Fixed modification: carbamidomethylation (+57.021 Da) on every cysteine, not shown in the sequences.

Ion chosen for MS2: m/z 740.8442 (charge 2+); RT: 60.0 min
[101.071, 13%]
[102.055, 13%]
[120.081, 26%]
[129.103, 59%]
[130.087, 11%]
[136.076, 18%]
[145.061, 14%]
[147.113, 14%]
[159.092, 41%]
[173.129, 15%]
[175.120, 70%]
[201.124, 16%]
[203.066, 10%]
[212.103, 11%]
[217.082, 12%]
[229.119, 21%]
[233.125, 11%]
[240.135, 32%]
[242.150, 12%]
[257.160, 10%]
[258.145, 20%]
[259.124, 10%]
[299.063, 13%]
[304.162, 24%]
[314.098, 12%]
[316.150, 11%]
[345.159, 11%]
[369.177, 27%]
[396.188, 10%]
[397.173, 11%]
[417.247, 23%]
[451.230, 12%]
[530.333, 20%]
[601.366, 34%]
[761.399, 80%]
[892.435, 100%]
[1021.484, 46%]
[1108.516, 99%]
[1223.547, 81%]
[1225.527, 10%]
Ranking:
1) GSLDSEMCALIER, 99%
Backbone bonds with an ion: 11 of 12
Ions assigned: 175.120 (y1), 304.162 (y2), 417.247 (y3), 530.333 (y4), 601.366 (y5), 761.399 (y6), 892.435 (y7), 1021.484 (y8), 1108.516 (y9), 1223.547 (y10), 145.061 (b2), 258.145 (b3), 240.135 (b3-H2O), 173.129 (int SL-CO), 201.124 (int SL), 203.066 (int DS), 217.082 (int SE), 229.119 (int LD), 316.150 (int SLD), 345.159 (int CAL), 102.055 (imm E)

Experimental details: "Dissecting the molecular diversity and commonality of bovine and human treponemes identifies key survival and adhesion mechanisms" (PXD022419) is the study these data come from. Experimental condition: material: cell pellet. Proteins were digested with trypsin. Instrument for these spectra: Q Exactive.